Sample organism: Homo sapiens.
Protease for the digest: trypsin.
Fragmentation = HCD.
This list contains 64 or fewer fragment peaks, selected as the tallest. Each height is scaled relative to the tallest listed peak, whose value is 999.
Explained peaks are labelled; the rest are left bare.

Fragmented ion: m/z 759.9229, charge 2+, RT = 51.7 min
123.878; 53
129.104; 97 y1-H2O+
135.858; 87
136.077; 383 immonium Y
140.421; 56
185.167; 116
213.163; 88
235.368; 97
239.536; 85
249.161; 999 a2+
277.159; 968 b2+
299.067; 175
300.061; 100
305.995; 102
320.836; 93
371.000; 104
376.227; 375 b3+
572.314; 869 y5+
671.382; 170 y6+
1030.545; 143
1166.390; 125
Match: YIVLMDIVPVDNK (0.90)
Modifications: none
Matched intensity: 73%
Protein match: T-box transcription factor TBX20 (TBX20, Q9UMR3)
Species: Homo sapiens